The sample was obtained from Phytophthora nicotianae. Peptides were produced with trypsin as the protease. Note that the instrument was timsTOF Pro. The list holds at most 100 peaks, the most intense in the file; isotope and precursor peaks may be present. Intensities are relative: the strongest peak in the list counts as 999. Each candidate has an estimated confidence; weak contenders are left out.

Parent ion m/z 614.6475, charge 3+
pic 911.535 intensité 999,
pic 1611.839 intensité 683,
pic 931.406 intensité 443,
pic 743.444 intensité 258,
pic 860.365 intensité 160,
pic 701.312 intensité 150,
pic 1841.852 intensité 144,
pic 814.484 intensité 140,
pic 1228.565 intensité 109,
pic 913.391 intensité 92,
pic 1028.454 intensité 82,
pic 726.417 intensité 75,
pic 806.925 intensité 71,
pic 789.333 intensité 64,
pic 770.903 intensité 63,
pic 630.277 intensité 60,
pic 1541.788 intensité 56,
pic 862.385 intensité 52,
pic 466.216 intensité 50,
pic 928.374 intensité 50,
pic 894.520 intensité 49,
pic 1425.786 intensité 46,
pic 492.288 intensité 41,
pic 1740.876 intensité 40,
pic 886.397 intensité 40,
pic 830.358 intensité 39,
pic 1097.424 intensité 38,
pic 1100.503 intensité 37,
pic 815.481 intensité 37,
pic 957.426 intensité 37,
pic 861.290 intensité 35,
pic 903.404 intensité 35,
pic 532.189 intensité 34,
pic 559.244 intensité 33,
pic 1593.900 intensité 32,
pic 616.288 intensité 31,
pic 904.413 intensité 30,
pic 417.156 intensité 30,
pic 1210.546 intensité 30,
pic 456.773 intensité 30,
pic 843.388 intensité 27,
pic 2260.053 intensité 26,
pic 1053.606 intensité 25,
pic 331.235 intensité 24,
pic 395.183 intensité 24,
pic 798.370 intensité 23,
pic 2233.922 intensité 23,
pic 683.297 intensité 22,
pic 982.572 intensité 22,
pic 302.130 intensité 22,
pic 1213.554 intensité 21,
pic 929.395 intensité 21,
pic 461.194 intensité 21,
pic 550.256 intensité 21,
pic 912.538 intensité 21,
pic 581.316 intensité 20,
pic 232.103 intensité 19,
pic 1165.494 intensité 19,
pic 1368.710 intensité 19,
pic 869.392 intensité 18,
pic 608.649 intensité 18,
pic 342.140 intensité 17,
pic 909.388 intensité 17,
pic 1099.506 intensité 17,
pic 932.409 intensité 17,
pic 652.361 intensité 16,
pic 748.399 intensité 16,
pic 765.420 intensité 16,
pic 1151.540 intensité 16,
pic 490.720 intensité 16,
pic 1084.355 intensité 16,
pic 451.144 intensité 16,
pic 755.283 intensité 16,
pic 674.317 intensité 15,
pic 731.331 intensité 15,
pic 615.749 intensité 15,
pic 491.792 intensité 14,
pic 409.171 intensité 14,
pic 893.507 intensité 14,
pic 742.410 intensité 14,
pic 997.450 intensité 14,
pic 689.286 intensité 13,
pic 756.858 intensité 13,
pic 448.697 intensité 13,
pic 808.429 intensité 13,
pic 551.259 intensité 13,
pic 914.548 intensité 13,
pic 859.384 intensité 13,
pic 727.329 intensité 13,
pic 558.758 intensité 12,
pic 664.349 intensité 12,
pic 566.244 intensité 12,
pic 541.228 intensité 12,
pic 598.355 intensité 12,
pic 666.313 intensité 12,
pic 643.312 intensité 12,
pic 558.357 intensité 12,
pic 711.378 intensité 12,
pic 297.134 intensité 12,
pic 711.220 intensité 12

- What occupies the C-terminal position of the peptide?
  Lysine, i.e. K.

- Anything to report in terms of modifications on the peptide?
  The answer is no.

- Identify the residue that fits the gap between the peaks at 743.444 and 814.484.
  A residue mass of 71.037, that of alanine (A), matches the observed gap of 71.040.

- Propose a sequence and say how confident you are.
  TEADDKEAAPAQGQVALK - very high, 99%

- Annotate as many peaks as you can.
  y3 331.235, y5 558.357, y7 743.444, y8 814.484, y9 911.535, y10 982.572, y10(2+) 491.792, y11 1053.606, y14 1425.786, y15(2+) 770.903, y16 1611.839, y17 1740.876, b3 302.130, b4 417.156, b5 532.189, b7 789.333, b8 860.365, b9 931.406, b10 1028.454, b11 1099.506, b11(2+) 550.256, y6-NH3 598.355, y7-NH3 726.417, y9-NH3 894.520, b9-H2O 913.391, b12-NH3 1210.546, a9 903.404, precursor-H2O(3+) 608.649, y8 iso1 815.481, a9 iso1 904.413, y9 iso1 912.538, b9 iso1 932.409

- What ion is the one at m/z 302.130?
  For m/z 302.130, the assignment is b3: the first 3 residues (TEA), charge 1+.

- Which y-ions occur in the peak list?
  y3, y5, y7, y8, y9, y10, y11, y14, y15, y16 and y17.

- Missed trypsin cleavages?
  Yes: after K6 (1 in all).